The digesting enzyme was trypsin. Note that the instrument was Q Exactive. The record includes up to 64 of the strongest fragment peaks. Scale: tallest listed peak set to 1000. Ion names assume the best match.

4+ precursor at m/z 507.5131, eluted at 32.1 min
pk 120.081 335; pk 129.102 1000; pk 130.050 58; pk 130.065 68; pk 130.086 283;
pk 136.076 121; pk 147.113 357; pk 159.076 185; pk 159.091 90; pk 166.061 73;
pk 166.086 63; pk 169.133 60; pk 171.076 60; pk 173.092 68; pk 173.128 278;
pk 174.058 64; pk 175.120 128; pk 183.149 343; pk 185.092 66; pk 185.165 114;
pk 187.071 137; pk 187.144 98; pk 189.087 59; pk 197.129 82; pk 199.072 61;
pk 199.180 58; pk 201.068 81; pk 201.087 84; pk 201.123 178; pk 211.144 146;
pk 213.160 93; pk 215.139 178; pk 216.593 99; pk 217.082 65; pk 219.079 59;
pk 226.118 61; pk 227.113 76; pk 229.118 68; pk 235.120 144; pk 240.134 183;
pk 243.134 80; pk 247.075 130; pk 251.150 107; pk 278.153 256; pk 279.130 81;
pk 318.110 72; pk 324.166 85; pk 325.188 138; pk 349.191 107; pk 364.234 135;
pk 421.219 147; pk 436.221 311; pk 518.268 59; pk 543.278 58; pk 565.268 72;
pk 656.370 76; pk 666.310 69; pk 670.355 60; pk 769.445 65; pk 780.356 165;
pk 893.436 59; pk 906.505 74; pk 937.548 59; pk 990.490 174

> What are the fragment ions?
147.113 y1 | 278.153 y2 | 349.191 y3 | 436.221 y4 | 565.268 y5 | 666.310 y6 | 780.356 y7 | 893.436 y8 | 990.490 y9 | 247.075 b2 | 318.110 b3 | 129.102 y1-18 | 130.086 y1-17 | 219.079 a2 | 325.188 int(PLN) | 364.234 int(LIH)

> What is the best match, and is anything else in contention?
MDAEKVLIHPLNTESAMK (99%)

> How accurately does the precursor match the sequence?
That is an error of +0.3 ppm, since the calculated m/z is 507.5130.

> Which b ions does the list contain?
b2 and b3.

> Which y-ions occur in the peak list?
y1, y2, y3, y4, y5, y6, y7, y8 and y9.